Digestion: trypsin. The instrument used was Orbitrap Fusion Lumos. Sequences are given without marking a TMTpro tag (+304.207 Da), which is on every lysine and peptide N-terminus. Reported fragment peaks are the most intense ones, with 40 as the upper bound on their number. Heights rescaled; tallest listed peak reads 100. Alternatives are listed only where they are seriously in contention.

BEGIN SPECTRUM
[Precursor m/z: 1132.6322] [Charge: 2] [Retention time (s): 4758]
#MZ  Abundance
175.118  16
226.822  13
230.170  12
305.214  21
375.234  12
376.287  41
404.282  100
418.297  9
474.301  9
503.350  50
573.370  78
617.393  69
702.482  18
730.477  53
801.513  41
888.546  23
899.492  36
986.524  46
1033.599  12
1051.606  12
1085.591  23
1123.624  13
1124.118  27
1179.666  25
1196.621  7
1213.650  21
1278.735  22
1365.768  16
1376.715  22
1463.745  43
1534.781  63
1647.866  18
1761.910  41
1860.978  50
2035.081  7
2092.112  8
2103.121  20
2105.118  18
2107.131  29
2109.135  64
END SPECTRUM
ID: VVNIASYQVSPNDVVSIR
Match confidence: 99%
Other candidates: none found
Mods: only the fixed ones | Calculated monoisotopic mass: 2263.2497 Da | Precursor mass error: +0.1 ppm | Intensity explained: 85% | Backbone bonds with an ion: 14 of 17 | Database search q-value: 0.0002 | Neutral mass: 2263.250 Da
What each peak is:
ion	m/z
y1	175.12
whole tag	305.21
y3	375.23
a1	376.29
b1	404.28
y4	474.30
b2	503.35
y5	573.37
b3	617.39
a4	702.48
b4	730.48
b5	801.51
b6	888.55
y8	899.49
y9	986.52
b7-18	1033.60
b7	1051.61
y10	1085.59
p-18(2+)	1123.62
p-17(2+)	1124.12
b8	1179.67
y11-17	1196.62
y11	1213.65
b9	1278.74
b10	1365.77
y12	1376.72
y13	1463.75
y14	1534.78
y15	1647.87
y16	1761.91
y17	1860.98